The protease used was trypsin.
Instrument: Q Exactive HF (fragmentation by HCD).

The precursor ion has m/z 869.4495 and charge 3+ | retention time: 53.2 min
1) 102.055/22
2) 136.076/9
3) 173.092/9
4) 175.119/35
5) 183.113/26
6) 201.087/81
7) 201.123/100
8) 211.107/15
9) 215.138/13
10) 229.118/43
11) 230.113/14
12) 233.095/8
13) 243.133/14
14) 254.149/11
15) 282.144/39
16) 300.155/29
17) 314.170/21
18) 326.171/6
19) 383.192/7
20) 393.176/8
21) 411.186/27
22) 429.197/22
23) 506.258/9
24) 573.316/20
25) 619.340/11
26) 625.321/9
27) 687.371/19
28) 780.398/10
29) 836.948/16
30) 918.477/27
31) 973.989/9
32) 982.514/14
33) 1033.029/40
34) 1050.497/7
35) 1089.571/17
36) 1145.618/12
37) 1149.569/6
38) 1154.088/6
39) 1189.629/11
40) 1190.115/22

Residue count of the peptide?
Residues: 23.

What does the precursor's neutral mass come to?
By the relation M = (m/z − 1.00728) × 3, M is 2605.327 Da.

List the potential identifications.
1. EVAELTQYIADLDAGRIELTTER, 0.99

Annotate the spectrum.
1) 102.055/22 [a1]
2) 136.076/9 [imm. Y]
3) 173.092/9 [internal AE-CO]
4) 175.119/35 [y1]
5) 183.113/26 [unassigned]
6) 201.087/81 [internal AE]
7) 201.123/100 [a2]
8) 211.107/15 [b2-H2O]
9) 215.138/13 [internal LT]
10) 229.118/43 [b2]
11) 230.113/14 [internal TQ]
12) 233.095/8 [unassigned]
13) 243.133/14 [internal EL]
14) 254.149/11 [unassigned]
15) 282.144/39 [b3-H2O]
16) 300.155/29 [b3]
17) 314.170/21 [internal AEL]
18) 326.171/6 [unassigned]
19) 383.192/7 [unassigned]
20) 393.176/8 [internal TQY]
21) 411.186/27 [b4-H2O]
22) 429.197/22 [b4]
23) 506.258/9 [y4]
24) 573.316/20 [y10(2+)]
25) 619.340/11 [y5]
26) 625.321/9 [b6-H2O]
27) 687.371/19 [y12(2+)]
28) 780.398/10 [y14(2+)]
29) 836.948/16 [y15(2+)]
30) 918.477/27 [y16(2+)]
31) 973.989/9 [y17-NH3(2+)]
32) 982.514/14 [y17(2+)]
33) 1033.029/40 [y18(2+)]
34) 1050.497/7 [unassigned]
35) 1089.571/17 [y19(2+)]
36) 1145.618/12 [y10]
37) 1149.569/6 [unassigned]
38) 1154.088/6 [y20(2+)]
39) 1189.629/11 [unassigned]
40) 1190.115/22 [unassigned]